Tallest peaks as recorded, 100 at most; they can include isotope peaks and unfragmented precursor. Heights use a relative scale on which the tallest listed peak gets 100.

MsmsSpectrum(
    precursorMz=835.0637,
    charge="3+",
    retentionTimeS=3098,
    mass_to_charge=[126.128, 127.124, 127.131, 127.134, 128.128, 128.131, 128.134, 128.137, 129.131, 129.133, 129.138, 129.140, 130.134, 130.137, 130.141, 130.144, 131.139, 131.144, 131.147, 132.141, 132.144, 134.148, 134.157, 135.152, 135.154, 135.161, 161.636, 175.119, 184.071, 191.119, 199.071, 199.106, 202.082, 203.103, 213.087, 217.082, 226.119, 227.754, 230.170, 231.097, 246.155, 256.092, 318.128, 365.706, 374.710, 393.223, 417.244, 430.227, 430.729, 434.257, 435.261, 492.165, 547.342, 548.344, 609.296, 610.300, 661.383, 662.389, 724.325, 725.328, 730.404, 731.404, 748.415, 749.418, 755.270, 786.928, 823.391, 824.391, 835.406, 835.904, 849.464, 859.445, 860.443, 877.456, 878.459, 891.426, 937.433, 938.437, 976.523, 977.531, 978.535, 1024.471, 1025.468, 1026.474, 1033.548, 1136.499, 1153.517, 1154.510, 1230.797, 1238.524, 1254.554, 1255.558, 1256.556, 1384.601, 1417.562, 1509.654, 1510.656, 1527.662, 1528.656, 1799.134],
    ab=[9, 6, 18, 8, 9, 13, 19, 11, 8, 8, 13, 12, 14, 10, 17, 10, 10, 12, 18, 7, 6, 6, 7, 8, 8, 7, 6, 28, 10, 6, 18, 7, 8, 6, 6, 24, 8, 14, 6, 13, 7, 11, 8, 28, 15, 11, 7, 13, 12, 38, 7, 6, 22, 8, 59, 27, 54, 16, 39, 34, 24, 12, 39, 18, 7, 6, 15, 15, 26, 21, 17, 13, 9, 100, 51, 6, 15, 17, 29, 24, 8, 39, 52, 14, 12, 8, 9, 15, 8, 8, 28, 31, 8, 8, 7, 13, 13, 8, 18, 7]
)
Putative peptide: (tmtpro)-ELNSEVGSETESNVDSEFAR
Confidence in the match: 0.99
Not ruled out: nothing close
Mods: a TMTpro tag on the N-terminus | Chemical formula: C97[13C]7H164N26[15N]2O43 | Matched intensity: 79% | Precursor neutral mass: 2502.169 Da | Residues the ladder does not order: S8-E9, S16-E17
Matched peaks:
ion	m/z
y1	175.119
y2	246.155
y3	393.223
y5	609.296
y6	724.325
y7	823.391
y8	937.433
y9	1024.471
y10	1153.517
y11	1254.554
y14	1527.662
b1	434.257
b2	547.342
b3	661.383
b4	748.415
b5	877.456
b6	976.523
b7	1033.548
y14-H2O	1509.654
b4-H2O	730.404
b5-H2O	859.445
a5	849.464
internal NS-H2O	184.071
internal SE-H2O	199.071
internal NS	202.082
internal ET-CO	203.103
internal ET-H2O	213.087
internal SE	217.082
internal ET	231.097
internal SET	318.128
reporter	126.128
reporter	127.124
reporter	127.131
reporter	127.134
reporter	128.128
reporter	128.131
reporter	128.134
reporter	128.137
reporter	129.131
reporter	129.133
reporter	129.138
reporter	129.140
reporter	130.134
reporter	130.137
reporter	130.141
reporter	130.144
reporter	131.139
reporter	131.144
reporter	131.147
reporter	132.141
reporter	132.144
reporter	134.148
reporter	134.157
reporter	135.152
reporter	135.154
reporter	135.161
b1 M+1	435.261
b2 M+1	548.344
y5 M+1	610.300
b3 M+1	662.389
y6 M+1	725.328
b4-H2O M+1	731.404
b4 M+1	749.418
y7 M+1	824.391
b5-H2O M+1	860.443
b5 M+1	878.459
y8 M+1	938.437
b6 M+1	977.531
b6 M+2	978.535
y11 M+1	1255.558
y11 M+2	1256.556
y14-H2O M+1	1510.656

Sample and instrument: Sample from Homo sapiens. Protease: trypsin. The method of fragmentation was HCD.